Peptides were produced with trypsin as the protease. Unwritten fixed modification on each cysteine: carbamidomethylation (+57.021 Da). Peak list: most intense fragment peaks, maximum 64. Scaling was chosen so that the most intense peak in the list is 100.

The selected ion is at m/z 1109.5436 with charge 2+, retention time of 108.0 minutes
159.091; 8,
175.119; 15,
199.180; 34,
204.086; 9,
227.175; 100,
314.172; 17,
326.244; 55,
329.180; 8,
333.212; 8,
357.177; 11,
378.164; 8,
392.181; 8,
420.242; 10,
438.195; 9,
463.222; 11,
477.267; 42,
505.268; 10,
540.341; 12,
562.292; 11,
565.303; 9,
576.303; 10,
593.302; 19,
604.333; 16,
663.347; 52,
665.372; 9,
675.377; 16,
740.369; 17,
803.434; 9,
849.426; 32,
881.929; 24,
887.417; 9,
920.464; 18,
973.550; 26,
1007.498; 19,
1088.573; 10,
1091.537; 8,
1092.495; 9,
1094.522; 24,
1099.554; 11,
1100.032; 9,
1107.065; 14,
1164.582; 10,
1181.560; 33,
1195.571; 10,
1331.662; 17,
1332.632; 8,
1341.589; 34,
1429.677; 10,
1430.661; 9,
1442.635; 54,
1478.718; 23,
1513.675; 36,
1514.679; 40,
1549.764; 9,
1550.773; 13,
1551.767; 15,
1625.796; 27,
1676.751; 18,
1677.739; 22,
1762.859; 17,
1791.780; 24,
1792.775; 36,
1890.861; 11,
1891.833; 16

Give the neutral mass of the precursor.
2217.073 Da, obtained as 2 × (m/z − 1.00728).

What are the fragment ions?
y1 at 175.119, a4 at 329.180, b4 at 357.177, y4 at 463.222, y5 at 562.292, b6 at 593.302, y6 at 675.377, b7 at 740.369, y8 at 803.434, y16(2+) at 881.929, y10 at 973.550, y11 at 1088.573, y13 at 1331.662, y14 at 1478.718, y15 at 1625.796, y16 at 1762.859

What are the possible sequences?
#1 GADLVHFFNEDGLGAIVNSSR | confident, 99%

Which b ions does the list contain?
b4, b6 and b7.

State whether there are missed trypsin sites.
No, none.